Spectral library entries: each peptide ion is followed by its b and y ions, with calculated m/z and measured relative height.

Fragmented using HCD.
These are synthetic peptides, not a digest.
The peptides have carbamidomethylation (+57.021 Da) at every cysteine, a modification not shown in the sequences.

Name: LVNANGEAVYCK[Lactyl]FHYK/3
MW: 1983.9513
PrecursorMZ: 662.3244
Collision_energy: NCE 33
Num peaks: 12
147.113 58 y1
213.160 93 b2
310.176 54 y2
327.203 40 b3
398.240 6 b4
447.235 100 y3
512.283 17 b5
594.303 61 y4
737.345 9 y11(2+)
794.420 51 y5
1117.514 5 y7
1473.683 19 y11

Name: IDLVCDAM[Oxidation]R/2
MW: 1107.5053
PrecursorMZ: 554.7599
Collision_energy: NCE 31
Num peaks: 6
175.119 53 y1
229.118 100 b2
334.628 1 y5(2+)
342.202 51 b3
393.191 15 y3
508.218 11 y4

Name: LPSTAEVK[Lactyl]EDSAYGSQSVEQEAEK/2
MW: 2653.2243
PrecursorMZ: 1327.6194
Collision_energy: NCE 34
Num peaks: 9
347.193 51 y3
599.304 91 b6
733.336 73 y6
919.437 74 y8
1191.549 100 y11
1354.612 69 y12
1425.649 62 y13
1627.708 71 y15
1756.751 76 y16

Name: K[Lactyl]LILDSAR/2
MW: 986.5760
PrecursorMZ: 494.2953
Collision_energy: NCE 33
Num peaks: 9
175.119 7 y1
246.156 1 y2
314.207 23 b2
333.188 25 y3
427.292 12 b3
448.215 16 y4
561.299 47 y5
674.383 100 y6
787.467 31 y7

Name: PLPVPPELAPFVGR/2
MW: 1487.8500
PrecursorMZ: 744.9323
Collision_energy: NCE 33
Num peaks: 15
175.119 8 y1
211.144 23 b2
232.140 1 y2
308.197 14 b3
407.265 6 b4
493.277 11 y9(2+)
541.803 100 y10(2+)
575.330 8 y5
646.367 5 y6
759.451 7 y7
888.494 5 y8
985.547 16 y9
1082.599 73 y10
1181.668 3 y11
1278.720 17 y12

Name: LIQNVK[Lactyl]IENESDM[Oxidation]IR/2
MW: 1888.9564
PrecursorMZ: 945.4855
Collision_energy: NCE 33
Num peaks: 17
175.119 60 y1
227.175 27 b2
288.203 11 y2
355.234 38 b3
435.238 27 y3
469.277 35 b4
550.265 14 y4
568.345 35 b5
637.297 17 y5
766.340 14 y6
768.461 8 b6
880.383 38 y7
1009.425 80 y8
1122.510 92 y9
1322.626 100 y10
1421.694 18 y11
1535.737 25 y12

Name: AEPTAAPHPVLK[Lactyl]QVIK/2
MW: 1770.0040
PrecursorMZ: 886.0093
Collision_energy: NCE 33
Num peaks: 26
147.113 20 y1
201.087 15 b2
260.197 17 y2
298.140 5 b3
359.265 9 y3
399.187 6 b4
470.225 15 b5
487.324 10 y4
498.826 4 y8(2+)
541.262 19 b6
567.356 9 y9(2+)
615.882 7 y10(2+)
686.919 5 y12(2+)
687.440 9 y5
737.443 13 y13(2+)
775.373 6 b8
785.969 52 y14(2+)
800.524 13 y6
996.645 100 y8
1133.704 16 y9
1230.757 94 y10
1284.695 9 b12
1301.794 14 y11
1372.831 11 y12
1412.753 9 b13
1570.932 7 y14

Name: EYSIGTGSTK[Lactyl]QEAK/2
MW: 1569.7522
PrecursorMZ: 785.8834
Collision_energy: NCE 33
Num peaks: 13
147.113 48 y1
218.150 29 y2
293.113 53 b2
347.193 22 y3
380.145 32 b3
475.251 25 y4
596.314 17 y11(2+)
675.367 19 y5
776.415 17 y6
920.468 53 y8
1021.516 22 y9
1078.537 100 y10
1191.622 22 y11

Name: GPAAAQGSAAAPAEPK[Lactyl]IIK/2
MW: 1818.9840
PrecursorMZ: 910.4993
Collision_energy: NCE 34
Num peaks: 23
147.113 25 y1
155.081 13 b2
226.119 28 b3
260.197 7 y2
297.156 31 b4
368.193 30 b5
496.251 9 b6
553.273 10 b7
640.305 6 b8
670.450 97 y5
711.342 7 b9
782.379 8 b10
799.492 8 y6
853.416 9 b11
870.529 5 y7
967.582 100 y8
1038.619 32 y9
1109.656 26 y10
1180.694 21 y11
1267.726 14 y12
1324.747 49 y13
1452.806 13 y14
1523.843 9 y15

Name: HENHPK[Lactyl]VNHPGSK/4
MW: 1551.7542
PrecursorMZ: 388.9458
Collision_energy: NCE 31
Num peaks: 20
147.113 7 y1
194.613 11 y4(2+)
234.145 2 y2
259.609 3 b4(2+)
267.109 5 b2
291.166 6 y3
320.164 1 y6(2+)
345.858 3 y9(3+)
381.152 2 b3
388.219 100 y4
408.193 3 b6(2+)
457.728 2 b7(2+)
469.557 1 b12(3+)
514.749 7 b8(2+)
518.211 5 b4
518.283 6 y9(2+)
583.279 3 b9(2+)
738.389 4 y7
938.505 2 y8
1028.491 2 b8